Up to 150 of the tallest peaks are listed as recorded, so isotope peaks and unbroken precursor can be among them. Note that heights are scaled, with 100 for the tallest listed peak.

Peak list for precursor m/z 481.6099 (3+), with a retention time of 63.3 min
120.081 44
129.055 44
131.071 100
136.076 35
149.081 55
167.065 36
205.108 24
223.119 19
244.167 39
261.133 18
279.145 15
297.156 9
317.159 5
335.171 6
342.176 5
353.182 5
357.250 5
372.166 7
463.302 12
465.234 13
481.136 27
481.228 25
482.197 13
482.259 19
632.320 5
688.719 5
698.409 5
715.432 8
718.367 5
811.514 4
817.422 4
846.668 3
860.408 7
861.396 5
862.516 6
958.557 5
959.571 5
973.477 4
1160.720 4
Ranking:
1) IYAHFLNNILPK (near certain, 99%)
Modifications: none; Monoisotopic mass: 1441.8082 Da; Bond coverage: 6 of 11; Observed mass: 1441.808 Da; Residues whose order the peaks leave open: I1-H4, P11-K12
Assignments:
  120.081 immonium F
  244.167 y2
  136.076 immonium Y
  372.166 internal YAH
  698.409 y6
  632.320 b5
  958.557 y8
  357.250 y3
  342.176 internal LNN
  973.477 b8
  811.514 y7

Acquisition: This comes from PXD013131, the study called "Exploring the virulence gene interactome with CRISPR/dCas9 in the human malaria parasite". Species: Plasmodium falciparum 3D7. Sample conditions: strain: 3D7. The peptides come from proteins digested with trypsin. The mass spectrometer used was Q Exactive HF-X, with HCD as the fragmentation method.